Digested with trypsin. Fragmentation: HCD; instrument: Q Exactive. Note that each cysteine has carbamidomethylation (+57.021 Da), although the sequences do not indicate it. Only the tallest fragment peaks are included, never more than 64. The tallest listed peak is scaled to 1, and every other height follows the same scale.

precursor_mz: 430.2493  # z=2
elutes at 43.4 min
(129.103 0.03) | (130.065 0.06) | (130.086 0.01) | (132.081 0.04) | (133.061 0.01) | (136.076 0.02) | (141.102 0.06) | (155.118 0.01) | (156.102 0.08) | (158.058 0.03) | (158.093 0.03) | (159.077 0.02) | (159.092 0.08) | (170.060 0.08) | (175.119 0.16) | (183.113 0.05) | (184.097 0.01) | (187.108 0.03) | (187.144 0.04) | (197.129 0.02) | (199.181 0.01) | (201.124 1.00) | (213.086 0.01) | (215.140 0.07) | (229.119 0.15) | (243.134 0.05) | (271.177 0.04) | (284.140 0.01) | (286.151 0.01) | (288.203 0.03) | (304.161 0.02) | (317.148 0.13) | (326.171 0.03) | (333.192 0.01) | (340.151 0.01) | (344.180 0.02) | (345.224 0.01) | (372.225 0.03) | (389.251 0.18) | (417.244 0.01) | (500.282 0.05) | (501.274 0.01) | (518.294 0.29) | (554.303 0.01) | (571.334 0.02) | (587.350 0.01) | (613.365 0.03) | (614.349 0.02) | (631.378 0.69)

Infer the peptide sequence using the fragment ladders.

The precursor ion at m/z 430.2493 carries charge 2+, so its neutral mass is 858.484 Da.

y ladder as read from the C-terminus, with water plus a proton (19.018) as the base:
y1 175.119: +156.101 = R
y2 288.203: +113.084 = L/I
y3 389.251: +101.048 = T
y4 518.294: +129.043 = E
y5 631.378: +113.084 = L/I
From: last y ion; to: whole peptide (MH+); difference: 228.11 = a gap that may be D + L/I, or E + V (this step gives no order)

Sequence with mass gaps: (228.11 Da)LETLR. L is written for L/I.

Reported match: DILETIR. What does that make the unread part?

228.11: DI, 228.111 by calculation
Its calculated mass is 858.481 Da, and the precursor gives 858.484.

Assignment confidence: very high
Annotated peaks: 158.093 [y1-NH3], 175.119 [y1], 187.144 [internal-TI-CO], 197.129 [internal-TI-H2O], 201.124 [a2], 215.140 [internal-TI], 229.119 [b2], 243.134 [internal-LE], 271.177 [y2-NH3], 288.203 [y2], 326.171 [internal-LET-H2O], 344.180 [internal-LET], 372.225 [y3-NH3], 389.251 [y3], 500.282 [y4-H2O], 518.294 [y4], 613.365 [y5-H2O], 614.349 [y5-NH3], 631.378 [y5]